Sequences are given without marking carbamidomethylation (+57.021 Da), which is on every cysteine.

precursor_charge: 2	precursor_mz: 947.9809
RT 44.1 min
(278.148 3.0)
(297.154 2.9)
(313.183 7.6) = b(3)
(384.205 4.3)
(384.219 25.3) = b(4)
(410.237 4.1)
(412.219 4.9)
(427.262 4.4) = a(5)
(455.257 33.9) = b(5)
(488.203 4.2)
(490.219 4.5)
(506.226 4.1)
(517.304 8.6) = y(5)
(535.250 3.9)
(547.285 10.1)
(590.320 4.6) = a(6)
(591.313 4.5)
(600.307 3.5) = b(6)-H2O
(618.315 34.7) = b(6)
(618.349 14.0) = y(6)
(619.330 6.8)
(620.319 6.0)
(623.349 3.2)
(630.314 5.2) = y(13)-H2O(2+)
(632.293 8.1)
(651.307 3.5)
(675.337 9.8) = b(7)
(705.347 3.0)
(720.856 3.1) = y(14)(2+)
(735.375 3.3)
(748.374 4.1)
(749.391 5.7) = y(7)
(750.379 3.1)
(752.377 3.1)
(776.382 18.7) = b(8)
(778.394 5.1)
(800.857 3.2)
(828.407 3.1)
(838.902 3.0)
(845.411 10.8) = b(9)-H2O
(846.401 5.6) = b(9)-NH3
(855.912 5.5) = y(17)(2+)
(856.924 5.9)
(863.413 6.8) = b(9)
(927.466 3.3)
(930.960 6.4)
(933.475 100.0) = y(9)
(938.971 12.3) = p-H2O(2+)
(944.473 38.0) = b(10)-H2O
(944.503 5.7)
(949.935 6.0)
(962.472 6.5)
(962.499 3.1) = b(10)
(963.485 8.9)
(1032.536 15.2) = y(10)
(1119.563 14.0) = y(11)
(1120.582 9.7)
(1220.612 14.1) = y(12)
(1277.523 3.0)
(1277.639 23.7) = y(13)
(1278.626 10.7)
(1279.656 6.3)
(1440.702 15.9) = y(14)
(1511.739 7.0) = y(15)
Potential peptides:
1) ALQAAYGTSVPSMTSAALR (99%)
Chemical formula: C81H135N23O27S; Bonds covered: 12 of 18; Observed mass: 1893.947 Da; Residues the ladder does not order: A1-L2, P11-S12, S15-R19

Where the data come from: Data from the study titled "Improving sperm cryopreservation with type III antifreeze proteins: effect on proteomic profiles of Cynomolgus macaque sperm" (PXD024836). Sample conditions: organism: Macaca fascicularis; material: sperm. The protein sample was treated with trypsin for digestion. The instrument was timsTOF Pro.